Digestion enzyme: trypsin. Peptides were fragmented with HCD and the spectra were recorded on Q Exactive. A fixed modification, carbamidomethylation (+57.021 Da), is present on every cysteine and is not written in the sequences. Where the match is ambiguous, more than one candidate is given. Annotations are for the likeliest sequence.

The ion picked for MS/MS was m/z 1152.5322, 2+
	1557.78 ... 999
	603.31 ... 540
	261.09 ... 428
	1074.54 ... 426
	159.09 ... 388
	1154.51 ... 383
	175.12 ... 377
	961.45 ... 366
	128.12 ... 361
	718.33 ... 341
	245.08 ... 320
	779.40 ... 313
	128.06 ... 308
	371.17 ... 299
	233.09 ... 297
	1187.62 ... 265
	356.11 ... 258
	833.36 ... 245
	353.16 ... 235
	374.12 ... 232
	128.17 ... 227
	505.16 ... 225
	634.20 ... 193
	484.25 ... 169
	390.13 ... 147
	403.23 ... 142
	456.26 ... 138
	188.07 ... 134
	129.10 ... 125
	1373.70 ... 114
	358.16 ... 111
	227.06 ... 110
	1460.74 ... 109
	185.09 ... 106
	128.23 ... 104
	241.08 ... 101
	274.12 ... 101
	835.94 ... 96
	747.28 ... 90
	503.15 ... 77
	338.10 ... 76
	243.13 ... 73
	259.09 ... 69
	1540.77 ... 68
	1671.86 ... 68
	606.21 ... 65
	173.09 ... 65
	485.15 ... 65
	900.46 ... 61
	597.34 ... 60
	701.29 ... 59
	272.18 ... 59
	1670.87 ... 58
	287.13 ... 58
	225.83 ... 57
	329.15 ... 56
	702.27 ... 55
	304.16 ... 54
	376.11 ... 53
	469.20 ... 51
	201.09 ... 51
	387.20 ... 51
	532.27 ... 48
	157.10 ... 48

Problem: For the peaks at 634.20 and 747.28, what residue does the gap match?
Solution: The peaks are 113.08 apart, matching leucine or isoleucine (L/I) with residue mass 113.08.

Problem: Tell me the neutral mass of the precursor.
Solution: Result 2303.050 Da; calc: (m/z − 1.00728) × 2.

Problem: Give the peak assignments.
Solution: 157.10 = PS-CO internal, 159.09 = W immonium, 173.09 = AE-CO internal, 175.12 = y_1, 185.09 = PS internal, 201.09 = AE internal, 227.06 = ED-H2O internal, 233.09 = a_2, 241.08 = EE-H2O internal, 243.13 = EL internal, 245.08 = ED internal, 259.09 = EE internal, 261.09 = b_2, 274.12 = SW internal, 287.13 = y_2-NH3, 304.16 = y_2, 353.16 = PSW-H2O internal, 356.11 = EED-H2O internal, 358.16 = DEL internal, 371.17 = PSW internal, 374.12 = EED internal, 387.20 = SWI internal, 390.13 = b_3, 403.23 = y_3, 484.25 = LPSW internal, 505.16 = b_4, 532.27 = y_4, 597.34 = PSWII internal, 603.31 = y_5, 606.21 = a_5, 634.20 = b_5, 718.33 = y_6, 747.28 = b_6, 779.40 = y_13++, 833.36 = y_7, 835.94 = y_14++, 900.46 = y_15++, 961.45 = y_8, 1074.54 = y_9, 1187.62 = y_10, 1373.70 = y_11, 1460.74 = y_12, 1540.77 = y_13-NH3, 1557.78 = y_13, 1670.87 = y_14

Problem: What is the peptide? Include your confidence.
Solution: MEEDELPSWIIKDDAEVER
Posterior probability: 0.99

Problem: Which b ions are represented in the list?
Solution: b2, b3, b4, b5 and b6.